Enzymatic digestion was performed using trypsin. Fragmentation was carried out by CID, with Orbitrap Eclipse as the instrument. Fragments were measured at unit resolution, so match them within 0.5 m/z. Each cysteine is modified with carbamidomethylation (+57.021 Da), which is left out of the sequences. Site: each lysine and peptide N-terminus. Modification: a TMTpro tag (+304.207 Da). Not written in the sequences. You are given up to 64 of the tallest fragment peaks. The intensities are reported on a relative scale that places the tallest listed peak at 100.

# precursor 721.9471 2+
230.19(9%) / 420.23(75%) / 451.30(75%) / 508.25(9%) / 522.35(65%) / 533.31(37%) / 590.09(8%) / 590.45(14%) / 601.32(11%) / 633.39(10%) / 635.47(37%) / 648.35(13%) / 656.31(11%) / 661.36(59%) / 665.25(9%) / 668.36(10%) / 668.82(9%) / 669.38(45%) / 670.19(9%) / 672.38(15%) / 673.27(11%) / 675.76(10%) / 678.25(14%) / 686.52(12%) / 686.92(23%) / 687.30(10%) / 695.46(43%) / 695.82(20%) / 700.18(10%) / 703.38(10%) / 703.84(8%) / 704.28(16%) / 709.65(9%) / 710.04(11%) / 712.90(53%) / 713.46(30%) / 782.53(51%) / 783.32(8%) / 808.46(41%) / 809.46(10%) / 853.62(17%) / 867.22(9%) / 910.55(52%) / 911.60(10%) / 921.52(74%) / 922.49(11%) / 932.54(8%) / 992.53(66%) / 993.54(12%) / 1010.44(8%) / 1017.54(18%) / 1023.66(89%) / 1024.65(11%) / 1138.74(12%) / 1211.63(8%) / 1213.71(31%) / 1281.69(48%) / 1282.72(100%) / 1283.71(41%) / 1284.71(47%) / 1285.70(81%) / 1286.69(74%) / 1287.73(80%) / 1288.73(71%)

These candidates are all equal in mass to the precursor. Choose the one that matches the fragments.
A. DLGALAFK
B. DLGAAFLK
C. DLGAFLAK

Select C (DLGAFLAK). Match counts for b and y ions: 11 for A, 10 for B and 14 for C.

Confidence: 99%
Peak identities:
1023.66 y7
420.23 b1
451.30 y1
921.52 b6
992.53 b7
522.35 y2
661.36 b4
712.90 parent-H2O++
910.55 y6
782.53 y4
808.46 b5
533.31 b2
635.47 y3
853.62 y5
590.45 b3
993.54 b7 13C
922.49 b6 13C
1024.65 y7 13C
911.60 y6 13C
633.39 a4
809.46 b5 13C